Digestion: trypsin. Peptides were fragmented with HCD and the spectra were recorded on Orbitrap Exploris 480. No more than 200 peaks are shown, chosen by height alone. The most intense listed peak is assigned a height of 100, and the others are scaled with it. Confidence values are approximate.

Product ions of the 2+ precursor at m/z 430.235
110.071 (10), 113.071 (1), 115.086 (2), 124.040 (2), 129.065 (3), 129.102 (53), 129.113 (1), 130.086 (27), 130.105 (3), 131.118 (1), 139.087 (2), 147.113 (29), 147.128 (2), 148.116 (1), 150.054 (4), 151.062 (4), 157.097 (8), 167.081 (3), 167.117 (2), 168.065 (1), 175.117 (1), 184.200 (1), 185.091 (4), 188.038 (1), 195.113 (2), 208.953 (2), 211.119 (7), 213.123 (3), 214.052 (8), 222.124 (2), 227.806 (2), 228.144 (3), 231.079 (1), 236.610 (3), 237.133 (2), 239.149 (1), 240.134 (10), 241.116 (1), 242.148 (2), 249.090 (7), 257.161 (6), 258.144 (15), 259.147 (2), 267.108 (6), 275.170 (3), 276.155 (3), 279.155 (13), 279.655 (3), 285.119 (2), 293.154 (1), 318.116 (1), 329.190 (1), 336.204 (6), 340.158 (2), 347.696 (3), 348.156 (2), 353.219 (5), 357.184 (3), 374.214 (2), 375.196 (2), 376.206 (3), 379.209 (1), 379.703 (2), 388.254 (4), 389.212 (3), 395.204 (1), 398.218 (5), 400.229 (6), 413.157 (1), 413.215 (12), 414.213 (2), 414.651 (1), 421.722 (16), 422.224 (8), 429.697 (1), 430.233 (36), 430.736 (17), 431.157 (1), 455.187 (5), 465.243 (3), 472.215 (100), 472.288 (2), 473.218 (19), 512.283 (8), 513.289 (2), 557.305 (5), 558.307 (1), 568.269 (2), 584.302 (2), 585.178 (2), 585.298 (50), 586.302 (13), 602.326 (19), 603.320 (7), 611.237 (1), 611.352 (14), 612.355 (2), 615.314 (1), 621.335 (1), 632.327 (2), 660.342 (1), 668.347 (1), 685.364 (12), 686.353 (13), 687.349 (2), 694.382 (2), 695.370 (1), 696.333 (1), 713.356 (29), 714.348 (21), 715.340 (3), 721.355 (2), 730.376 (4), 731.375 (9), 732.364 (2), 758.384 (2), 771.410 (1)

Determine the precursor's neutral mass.
Subtract 1.00728 from the m/z and multiply the result by 2: 858.455 Da.

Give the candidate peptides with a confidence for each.
- AREDLQK (good)

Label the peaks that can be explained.
y1	147.11
y2	275.17
y3	388.25
y5	632.33
b2	228.14
b3	357.18
b4	472.22
b4^2	236.61
b5	585.30
b5^2	293.15
b6	713.36
y1-H2O	129.10
y1-NH3	130.09
y2-H2O	257.16
y2-NH3	258.14
b2-NH3	211.12
b3-NH3	340.16
b4-NH3	455.19
b5-NH3	568.27
b6-NH3	696.33
a3	329.19
a5	557.31
a6	685.36
precursor-NH3^2	421.72
precursor^2	430.23
internal LQ	242.15
imm. R	129.11
y1-H2O isotope	130.11
y1 isotope	148.12
y2-NH3 isotope	259.15
precursor-NH3^2 isotope	422.22
precursor^2 isotope	430.74
b4 isotope	473.22
a5 isotope	558.31
b5 isotope	586.30
Likely co-fragmented peptide: TM[Oxidation]VVHEK/2 at m/z 430.22, with b2 249.09, y2 276.16, b3 348.16, y3 413.22, y4 512.28, y5 611.35, y6 758.38